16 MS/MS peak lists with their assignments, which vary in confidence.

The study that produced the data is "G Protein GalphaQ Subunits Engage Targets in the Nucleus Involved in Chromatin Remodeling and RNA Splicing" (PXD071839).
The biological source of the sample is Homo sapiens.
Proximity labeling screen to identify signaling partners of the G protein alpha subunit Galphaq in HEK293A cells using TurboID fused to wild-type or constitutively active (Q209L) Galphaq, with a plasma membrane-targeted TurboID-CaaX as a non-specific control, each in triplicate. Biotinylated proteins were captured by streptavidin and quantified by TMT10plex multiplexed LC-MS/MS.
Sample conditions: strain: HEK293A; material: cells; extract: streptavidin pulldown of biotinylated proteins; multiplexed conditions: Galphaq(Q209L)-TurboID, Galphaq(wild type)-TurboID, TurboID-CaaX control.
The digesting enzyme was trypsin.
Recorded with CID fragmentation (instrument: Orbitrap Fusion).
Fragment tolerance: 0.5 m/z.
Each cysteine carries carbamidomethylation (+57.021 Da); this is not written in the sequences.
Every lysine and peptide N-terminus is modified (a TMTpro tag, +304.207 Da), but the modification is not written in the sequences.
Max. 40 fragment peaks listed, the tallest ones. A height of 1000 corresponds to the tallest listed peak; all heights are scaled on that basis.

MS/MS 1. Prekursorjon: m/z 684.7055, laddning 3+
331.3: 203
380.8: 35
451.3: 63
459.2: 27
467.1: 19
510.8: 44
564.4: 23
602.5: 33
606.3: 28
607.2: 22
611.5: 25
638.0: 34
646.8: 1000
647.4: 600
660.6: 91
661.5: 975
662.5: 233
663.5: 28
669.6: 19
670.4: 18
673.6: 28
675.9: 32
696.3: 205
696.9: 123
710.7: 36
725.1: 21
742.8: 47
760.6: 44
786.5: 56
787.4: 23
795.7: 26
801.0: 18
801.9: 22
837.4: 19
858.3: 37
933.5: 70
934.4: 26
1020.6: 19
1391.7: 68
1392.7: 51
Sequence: SCSFFSSNAVPLK
How sure: 0.99
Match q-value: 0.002 | Measured neutral mass: 2051.095 Da
Explained peaks: 331.3 [y3++] | 380.8 [y4++] | 451.3 [y1+] | 510.8 [b6++] | 564.4 [y2+] | 602.5 [b8-H2O++] | 638.0 [b9-H2O++] | 646.8 [b9++] | 661.5 [y3+] | 662.5 [y3+ isotope] | 696.3 [b10++] | 760.6 [y4+] | 786.5 [b4+] | 787.4 [b4+ isotope] | 933.5 [b5+] | 934.4 [b5+ isotope] | 1020.6 [b6+] | 1391.7 [b10+] | 1392.7 [b10+ isotope]

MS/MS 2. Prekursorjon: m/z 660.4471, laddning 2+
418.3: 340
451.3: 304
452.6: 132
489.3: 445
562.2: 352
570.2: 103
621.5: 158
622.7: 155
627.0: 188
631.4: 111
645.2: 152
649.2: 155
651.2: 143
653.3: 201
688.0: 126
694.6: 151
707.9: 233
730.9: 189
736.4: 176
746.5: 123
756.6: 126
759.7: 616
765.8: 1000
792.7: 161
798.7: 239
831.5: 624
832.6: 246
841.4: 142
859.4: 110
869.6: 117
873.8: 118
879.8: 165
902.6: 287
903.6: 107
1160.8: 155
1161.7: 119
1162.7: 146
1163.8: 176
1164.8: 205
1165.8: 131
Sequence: LAPLGLK
How sure: 0.95
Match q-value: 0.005 | Measured neutral mass: 1318.880 Da
Explained peaks: 418.3 [b1+] | 451.3 [y1+] | 489.3 [b2+] | 621.5 [y3+] | 756.6 [b5+] | 831.5 [y5+] | 832.6 [y5+ isotope] | 869.6 [b6+] | 902.6 [y6+] | 903.6 [y6+ isotope]

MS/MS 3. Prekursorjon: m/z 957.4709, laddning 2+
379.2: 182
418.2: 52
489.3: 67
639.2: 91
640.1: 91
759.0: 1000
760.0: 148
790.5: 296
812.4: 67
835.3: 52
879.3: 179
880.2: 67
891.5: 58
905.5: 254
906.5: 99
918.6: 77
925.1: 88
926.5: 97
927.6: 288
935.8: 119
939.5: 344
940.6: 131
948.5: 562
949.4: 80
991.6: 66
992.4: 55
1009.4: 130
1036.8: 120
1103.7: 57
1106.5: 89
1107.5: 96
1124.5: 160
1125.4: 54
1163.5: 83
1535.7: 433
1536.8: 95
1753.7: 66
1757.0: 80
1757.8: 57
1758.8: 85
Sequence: IAWDDEETRDGFR
How sure: 0.99
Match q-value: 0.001 | Measured neutral mass: 1912.927 Da
Explained peaks: 379.2 [y3+] | 418.2 [b1+] | 489.3 [b2+] | 790.5 [b4+] | 905.5 [b5+] | 906.5 [b5+ isotope] | 948.5 [precursor-H2O++] | 991.6 [y8-H2O+] | 1009.4 [y8+] | 1106.5 [y9-H2O+] | 1107.5 [y9-NH3+] | 1124.5 [y9+] | 1125.4 [y9+ isotope] | 1163.5 [b7+] | 1535.7 [b10+] | 1536.8 [b10+ isotope]

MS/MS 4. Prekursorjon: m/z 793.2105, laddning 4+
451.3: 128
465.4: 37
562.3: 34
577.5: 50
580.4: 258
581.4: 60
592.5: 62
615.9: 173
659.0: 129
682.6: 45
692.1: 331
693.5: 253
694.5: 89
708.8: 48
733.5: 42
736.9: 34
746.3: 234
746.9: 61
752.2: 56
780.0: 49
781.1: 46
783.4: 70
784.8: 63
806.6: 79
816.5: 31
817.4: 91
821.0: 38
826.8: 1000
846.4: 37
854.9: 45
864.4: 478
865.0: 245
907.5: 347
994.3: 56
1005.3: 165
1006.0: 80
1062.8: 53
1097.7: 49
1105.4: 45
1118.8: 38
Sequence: GLEEITVHNKDEVYQILEK
How sure: 0.99
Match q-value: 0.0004 | Measured neutral mass: 3168.813 Da
Explained peaks: 451.3 [y1+] | 562.3 [y2-H2O+] | 580.4 [y2+] | 581.4 [y2+ isotope] | 592.5 [b8++] | 615.9 [b11+++] | 659.0 [b12+++] | 692.1 [b13+++] | 693.5 [y3+] | 694.5 [y3+ isotope] | 733.5 [b4+] | 746.3 [b14+++] | 806.6 [y4+] | 826.8 [b16+++] | 864.4 [b17+++] | 907.5 [b18+++] | 994.3 [y11++] | 1062.8 [y12++] | 1097.7 [y6+] | 1118.8 [b14++]

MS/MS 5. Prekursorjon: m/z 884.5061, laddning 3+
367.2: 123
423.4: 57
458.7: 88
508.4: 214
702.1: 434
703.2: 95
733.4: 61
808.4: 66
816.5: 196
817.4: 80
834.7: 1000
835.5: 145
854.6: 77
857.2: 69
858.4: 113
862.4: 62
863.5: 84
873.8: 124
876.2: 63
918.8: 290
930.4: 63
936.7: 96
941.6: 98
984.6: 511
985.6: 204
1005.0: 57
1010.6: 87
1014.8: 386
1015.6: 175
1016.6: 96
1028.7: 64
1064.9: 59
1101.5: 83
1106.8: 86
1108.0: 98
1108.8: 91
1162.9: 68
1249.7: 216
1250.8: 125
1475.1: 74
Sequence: AGAQALPAPPAPPGSQPFLQK
How sure: 0.90
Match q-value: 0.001 | Measured neutral mass: 2650.496 Da
Explained peaks: 702.1 [y10++] | 816.5 [b6+] | 817.4 [b6+ isotope] | 834.7 [y13++] | 858.4 [b16++] | 918.8 [y15++] | 936.7 [y5+] | 984.6 [b8+] | 985.6 [b8+ isotope] | 1010.6 [y17++] | 1249.7 [b11+] | 1250.8 [b11+ isotope]

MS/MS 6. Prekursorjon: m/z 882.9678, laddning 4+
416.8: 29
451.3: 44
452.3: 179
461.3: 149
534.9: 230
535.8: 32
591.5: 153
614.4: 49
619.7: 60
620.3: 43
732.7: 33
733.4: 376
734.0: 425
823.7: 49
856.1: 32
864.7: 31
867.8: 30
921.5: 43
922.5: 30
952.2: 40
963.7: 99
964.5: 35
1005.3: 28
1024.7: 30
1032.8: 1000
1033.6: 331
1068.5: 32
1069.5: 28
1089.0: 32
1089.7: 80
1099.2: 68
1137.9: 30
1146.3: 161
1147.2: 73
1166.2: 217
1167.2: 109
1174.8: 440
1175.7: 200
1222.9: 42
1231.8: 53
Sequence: SPPYTAFLGNLPYDVTEESIKEFFR
How sure: 0.90
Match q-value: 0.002 | Measured neutral mass: 3527.842 Da
Explained peaks: 452.3 [y3-NH3+ or b6-H2O++] | 461.3 [a2+] | 534.9 [b7++] | 591.5 [b8++] | 733.4 [b11++] | 921.5 [b6+] | 922.5 [b6+ isotope] | 1032.8 [y14++] | 1068.5 [b7+] | 1089.0 [y15++] | 1146.3 [y16++] | 1174.8 [y17++]

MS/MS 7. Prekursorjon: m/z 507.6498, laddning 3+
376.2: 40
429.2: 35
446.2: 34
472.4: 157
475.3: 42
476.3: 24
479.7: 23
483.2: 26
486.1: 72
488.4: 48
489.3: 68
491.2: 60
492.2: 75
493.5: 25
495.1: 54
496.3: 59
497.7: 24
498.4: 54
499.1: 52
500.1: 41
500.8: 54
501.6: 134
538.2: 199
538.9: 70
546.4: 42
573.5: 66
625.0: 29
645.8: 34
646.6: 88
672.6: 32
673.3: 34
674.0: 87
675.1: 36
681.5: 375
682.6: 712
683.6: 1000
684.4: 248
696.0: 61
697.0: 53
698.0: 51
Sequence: AVAPKPSSR
How sure: 0.90
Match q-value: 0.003 | Measured neutral mass: 1519.928 Da
Explained peaks: 376.2 [b1+] | 446.2 [y4+] | 475.3 [b2+] | 538.2 [b5++] | 546.4 [b3+] | 674.0 [b8++]

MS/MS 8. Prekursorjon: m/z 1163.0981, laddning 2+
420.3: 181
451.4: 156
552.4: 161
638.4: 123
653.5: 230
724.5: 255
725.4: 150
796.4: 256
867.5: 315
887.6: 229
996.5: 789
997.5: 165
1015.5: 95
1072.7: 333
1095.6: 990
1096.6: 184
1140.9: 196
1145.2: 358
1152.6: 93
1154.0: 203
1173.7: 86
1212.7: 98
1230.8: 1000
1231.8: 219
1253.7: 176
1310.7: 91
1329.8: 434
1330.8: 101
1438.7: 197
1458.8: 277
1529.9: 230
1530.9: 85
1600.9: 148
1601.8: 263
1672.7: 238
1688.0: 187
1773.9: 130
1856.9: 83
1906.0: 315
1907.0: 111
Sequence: DSMSAAEVGTGQYATTK
How sure: 0.99
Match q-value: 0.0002 | Measured neutral mass: 2324.182 Da
Explained peaks: 420.3 [b1+] | 451.4 [y1+] | 552.4 [y2+] | 638.4 [b3+] | 653.5 [y3+] | 724.5 [y4+] | 725.4 [b4+] | 796.4 [b5+] | 867.5 [b6+] | 887.6 [y5+] | 996.5 [b7+] | 997.5 [b7+ isotope] | 1015.5 [y6+] | 1072.7 [y7+] | 1095.6 [b8+] | 1096.6 [b8+ isotope] | 1152.6 [b9+] | 1154.0 [precursor-H2O++] | 1173.7 [y8+] | 1212.7 [y9-H2O+] | 1230.8 [y9+] | 1231.8 [y9+ isotope] | 1253.7 [b10+] | 1310.7 [b11+] | 1329.8 [y10+] | 1330.8 [y10+ isotope] | 1438.7 [b12+] | 1458.8 [y11+] | 1529.9 [y12+] | 1530.9 [y12+ isotope] | 1600.9 [y13+] | 1601.8 [b13+] | 1672.7 [b14+] | 1688.0 [y14+] | 1773.9 [b15+] | 1856.9 [b16-H2O+] | 1906.0 [y16+] | 1907.0 [y16+ isotope]

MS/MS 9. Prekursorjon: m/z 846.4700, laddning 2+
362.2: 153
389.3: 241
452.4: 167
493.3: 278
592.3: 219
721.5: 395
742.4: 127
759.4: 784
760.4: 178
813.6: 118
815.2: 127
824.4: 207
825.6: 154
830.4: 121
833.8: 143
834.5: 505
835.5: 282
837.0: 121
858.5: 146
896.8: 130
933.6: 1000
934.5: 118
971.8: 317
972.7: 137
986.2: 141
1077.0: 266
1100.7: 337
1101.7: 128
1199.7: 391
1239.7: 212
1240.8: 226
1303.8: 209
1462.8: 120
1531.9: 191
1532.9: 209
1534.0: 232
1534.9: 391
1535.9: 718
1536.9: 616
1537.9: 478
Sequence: GMVELVPASDTLR
How sure: 0.99
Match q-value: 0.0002 | Measured neutral mass: 1690.925 Da
Explained peaks: 362.2 [b1+] | 389.3 [y3+] | 493.3 [b2+] | 592.3 [b3+] | 721.5 [b4+] | 742.4 [y7-NH3+] | 759.4 [y7+] | 760.4 [y7+ isotope] | 834.5 [b5+] | 835.5 [b5+ isotope] | 858.5 [y8+] | 933.6 [b6+] | 934.5 [b6+ isotope] | 971.8 [y9+] | 972.7 [y9+ isotope] | 1100.7 [y10+] | 1101.7 [b8+] | 1199.7 [y11+] | 1303.8 [b10+]

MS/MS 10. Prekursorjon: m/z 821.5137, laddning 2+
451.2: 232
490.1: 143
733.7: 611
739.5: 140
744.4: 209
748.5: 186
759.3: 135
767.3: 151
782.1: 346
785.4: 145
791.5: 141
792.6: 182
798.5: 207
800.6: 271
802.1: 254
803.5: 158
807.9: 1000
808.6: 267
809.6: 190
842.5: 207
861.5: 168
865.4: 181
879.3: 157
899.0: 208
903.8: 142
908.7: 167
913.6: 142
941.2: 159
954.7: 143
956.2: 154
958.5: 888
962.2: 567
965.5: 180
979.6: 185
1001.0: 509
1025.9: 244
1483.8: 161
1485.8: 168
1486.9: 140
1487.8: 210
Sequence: ATAEALLALPVLR
How sure: 0.70
Runners-up: HMRIHIVK (0.05)
The fragments do not clearly separate these candidates.
Measured neutral mass: 1641.013 Da
Explained peaks, assuming the first: 748.5 [b5+] | 861.5 [b6+] | 965.5 [y9+]

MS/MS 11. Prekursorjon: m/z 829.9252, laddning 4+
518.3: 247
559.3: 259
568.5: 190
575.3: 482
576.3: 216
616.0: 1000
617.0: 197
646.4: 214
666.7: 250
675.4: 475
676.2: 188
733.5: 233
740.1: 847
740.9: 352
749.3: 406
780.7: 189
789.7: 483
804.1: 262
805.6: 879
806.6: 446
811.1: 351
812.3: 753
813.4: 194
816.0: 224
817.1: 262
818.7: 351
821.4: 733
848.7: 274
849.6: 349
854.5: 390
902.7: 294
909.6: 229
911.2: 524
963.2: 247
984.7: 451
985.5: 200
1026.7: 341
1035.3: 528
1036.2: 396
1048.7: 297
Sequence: DSEIVEGTITFISEVESDGAVTSAGTEIR
How sure: 0.90
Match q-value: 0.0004 | Measured neutral mass: 3315.672 Da
Explained peaks: 518.3 [y4+] | 575.3 [y5+] | 576.3 [y5+ isotope] | 646.4 [y6+] | 733.5 [y7+] | 749.3 [b4+] | 811.1 [y16++] | 854.5 [y17++] | 911.2 [y18++] | 963.2 [b15++] | 984.7 [y19++] | 1035.3 [y20++]

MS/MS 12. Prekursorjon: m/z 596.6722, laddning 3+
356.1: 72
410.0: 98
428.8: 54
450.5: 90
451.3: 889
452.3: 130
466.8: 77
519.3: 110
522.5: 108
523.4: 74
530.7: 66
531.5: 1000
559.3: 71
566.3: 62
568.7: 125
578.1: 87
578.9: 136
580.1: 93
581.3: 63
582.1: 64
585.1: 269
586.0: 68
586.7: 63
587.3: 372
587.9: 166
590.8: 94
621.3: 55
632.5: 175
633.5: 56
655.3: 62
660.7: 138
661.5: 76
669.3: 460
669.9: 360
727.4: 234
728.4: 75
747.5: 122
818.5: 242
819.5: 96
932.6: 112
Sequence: TILDANEEFK
How sure: 0.99
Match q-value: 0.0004 | Measured neutral mass: 1786.995 Da
Explained peaks: 410.0 [b5++] | 428.8 [y4++] | 451.3 [y1+] | 452.3 [y1+ isotope] | 466.8 [b6++] | 519.3 [b2+] | 522.5 [b7-H2O++] | 531.5 [b7++] | 578.9 [y7++] | 590.8 [precursor-H2O+++] | 632.5 [b3+] | 633.5 [b3+ isotope] | 669.3 [b9++] | 727.4 [y3+] | 728.4 [y3+ isotope] | 747.5 [b4+] | 818.5 [b5+] | 819.5 [b5+ isotope] | 932.6 [b6+]

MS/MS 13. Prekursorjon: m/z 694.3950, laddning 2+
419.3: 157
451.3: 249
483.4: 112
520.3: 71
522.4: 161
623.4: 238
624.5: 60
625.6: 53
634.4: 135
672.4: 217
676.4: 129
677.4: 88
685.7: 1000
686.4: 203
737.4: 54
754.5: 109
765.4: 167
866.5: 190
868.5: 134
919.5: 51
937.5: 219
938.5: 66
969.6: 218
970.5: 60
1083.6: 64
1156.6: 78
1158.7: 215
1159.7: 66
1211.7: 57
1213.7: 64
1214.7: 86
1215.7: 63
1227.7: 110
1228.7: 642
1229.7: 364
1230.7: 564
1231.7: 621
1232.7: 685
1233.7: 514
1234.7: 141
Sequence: NTNMTAK
How sure: 0.99
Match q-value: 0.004 | Measured neutral mass: 1386.775 Da
Explained peaks: 419.3 [b1+] | 451.3 [y1+] | 520.3 [b2+] | 522.4 [y2+] | 623.4 [y3+] | 624.5 [y3+ isotope] | 634.4 [b3+] | 685.7 [precursor-H2O++] | 754.5 [y4+] | 765.4 [b4+] | 866.5 [b5+] | 868.5 [y5+] | 919.5 [b6-H2O+] | 937.5 [b6+] | 938.5 [b6+ isotope] | 969.6 [y6+] | 970.5 [y6+ isotope]

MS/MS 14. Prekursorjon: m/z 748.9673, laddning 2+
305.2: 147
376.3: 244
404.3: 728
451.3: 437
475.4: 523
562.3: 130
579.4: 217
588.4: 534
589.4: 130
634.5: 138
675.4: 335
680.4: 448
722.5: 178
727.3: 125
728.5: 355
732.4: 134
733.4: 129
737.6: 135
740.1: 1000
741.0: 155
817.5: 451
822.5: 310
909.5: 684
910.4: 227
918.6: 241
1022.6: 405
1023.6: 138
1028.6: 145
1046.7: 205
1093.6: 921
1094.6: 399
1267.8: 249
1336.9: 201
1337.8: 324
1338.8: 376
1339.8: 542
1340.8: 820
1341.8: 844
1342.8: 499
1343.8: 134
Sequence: VALSAATQK
How sure: 0.99
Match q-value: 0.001 | Measured neutral mass: 1495.920 Da
Explained peaks: 376.3 [a1+] | 404.3 [b1+] | 451.3 [y1+] | 475.4 [b2+] | 562.3 [y2-NH3+] | 579.4 [y2+] | 588.4 [b3+] | 589.4 [b3+ isotope] | 675.4 [b4+] | 680.4 [y3+] | 728.5 [b5-H2O+] | 740.1 [precursor-H2O++] | 817.5 [b6+] | 822.5 [y5+] | 909.5 [y6+] | 910.4 [y6+ isotope] | 918.6 [b7+] | 1022.6 [y7+] | 1023.6 [y7+ isotope] | 1028.6 [b8-H2O+] | 1046.7 [b8+] | 1093.6 [y8+] | 1094.6 [y8+ isotope]

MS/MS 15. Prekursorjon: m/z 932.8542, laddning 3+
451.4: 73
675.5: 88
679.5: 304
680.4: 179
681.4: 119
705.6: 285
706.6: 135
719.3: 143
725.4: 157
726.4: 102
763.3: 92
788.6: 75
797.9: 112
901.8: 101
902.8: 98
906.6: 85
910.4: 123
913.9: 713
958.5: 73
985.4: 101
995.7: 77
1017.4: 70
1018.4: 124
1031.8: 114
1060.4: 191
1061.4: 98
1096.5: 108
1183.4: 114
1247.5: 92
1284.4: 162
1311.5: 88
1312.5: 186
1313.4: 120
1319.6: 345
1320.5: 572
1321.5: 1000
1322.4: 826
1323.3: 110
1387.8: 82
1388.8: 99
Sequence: QIEILELEDLEKECSLAR
How sure: 0.90
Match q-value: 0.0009 | Measured neutral mass: 2795.541 Da
Explained peaks: 451.4 [b5++] | 675.5 [b3+] | 705.6 [y9++] | 763.3 [y10++] | 788.6 [b4+] | 901.8 [b5+] | 1031.8 [b12++] | 1096.5 [b13++] | 1387.8 [b9+]

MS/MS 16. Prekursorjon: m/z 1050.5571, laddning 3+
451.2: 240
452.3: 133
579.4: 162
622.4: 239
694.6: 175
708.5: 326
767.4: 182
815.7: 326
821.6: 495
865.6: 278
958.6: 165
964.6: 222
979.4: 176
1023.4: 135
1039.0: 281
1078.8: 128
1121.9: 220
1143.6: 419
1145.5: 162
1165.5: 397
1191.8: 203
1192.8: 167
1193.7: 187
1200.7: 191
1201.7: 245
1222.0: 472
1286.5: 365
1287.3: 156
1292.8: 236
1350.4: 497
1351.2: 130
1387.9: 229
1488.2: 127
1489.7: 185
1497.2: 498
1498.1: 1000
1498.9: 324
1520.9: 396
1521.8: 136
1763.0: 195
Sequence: FAVQDVNDVLDLEWDQHLEQK
How sure: 0.99
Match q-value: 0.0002 | Measured neutral mass: 3148.649 Da
Explained peaks: 451.2 [y1+] | 579.4 [y2+] | 622.4 [b3+] | 694.6 [b10-H2O++ or y8++] | 708.5 [y3+] | 815.7 [y10++] | 821.6 [y4+] | 865.6 [b5+] | 958.6 [y5+] | 964.6 [b6+] | 979.4 [y13++] | 1165.5 [b17++] | 1191.8 [y17-H2O++] | 1193.7 [b8+] | 1200.7 [y17++] | 1201.7 [y7+] | 1222.0 [b18++] | 1286.5 [b19++] | 1292.8 [b9+] | 1387.9 [y8+ or b10-H2O+] | 1520.9 [b11+] | 1521.8 [b11+ isotope] | 1763.0 [b13+]